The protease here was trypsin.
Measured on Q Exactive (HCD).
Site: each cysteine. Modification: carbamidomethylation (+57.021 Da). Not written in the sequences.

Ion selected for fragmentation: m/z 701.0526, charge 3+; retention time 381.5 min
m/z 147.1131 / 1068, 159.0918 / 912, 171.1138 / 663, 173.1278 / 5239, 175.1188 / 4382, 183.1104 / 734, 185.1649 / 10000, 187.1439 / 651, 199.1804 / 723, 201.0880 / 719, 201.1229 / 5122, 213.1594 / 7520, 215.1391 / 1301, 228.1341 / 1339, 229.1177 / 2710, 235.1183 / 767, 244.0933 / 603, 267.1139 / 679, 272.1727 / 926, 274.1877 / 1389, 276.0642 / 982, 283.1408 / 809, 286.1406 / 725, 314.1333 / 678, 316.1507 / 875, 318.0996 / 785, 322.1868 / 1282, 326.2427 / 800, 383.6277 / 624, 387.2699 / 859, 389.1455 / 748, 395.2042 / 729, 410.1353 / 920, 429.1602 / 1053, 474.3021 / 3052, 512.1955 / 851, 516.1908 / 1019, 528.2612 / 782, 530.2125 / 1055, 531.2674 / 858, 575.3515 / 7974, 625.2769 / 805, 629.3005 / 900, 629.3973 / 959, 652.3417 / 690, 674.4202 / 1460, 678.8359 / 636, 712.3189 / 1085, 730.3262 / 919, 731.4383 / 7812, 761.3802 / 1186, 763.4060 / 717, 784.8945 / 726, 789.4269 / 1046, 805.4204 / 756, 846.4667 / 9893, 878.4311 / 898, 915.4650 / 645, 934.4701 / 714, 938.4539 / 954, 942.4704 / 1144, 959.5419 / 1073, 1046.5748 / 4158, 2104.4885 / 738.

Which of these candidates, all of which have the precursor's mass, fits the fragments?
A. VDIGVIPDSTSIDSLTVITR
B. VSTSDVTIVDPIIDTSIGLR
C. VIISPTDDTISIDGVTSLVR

C, namely VIISPTDDTISIDGVTSLVR. Count the b and y ions that match: 1 for A, 1 for B and 13 for C.

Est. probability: 99%
Peak annotations:
| m/z | ion |
|---|---|
| 173.1278 | int. IS-CO |
| 175.1188 | y1+ |
| 183.1104 | int. IS-H2O |
| 185.1649 | a2+ |
| 187.1439 | int. TI-CO |
| 201.1229 | int. IS |
| 213.1594 | b2+ |
| 215.1391 | int. TI |
| 229.1177 | int. ID |
| 274.1877 | y2+ |
| 286.1406 | int. SPT |
| 314.1333 | int. PTD |
| 316.1507 | int. SID |
| 326.2427 | b3+ |
| 387.2699 | y3+ |
| 429.1602 | int. PTDD |
| 474.3021 | y4+ |
| 575.3515 | y5+ |
| 674.4202 | y6+ |
| 731.4383 | y7+ |
| 846.4667 | y8+ |
| 942.4704 | b9+ |
| 959.5419 | y9+ |
| 1046.5748 | y10+ |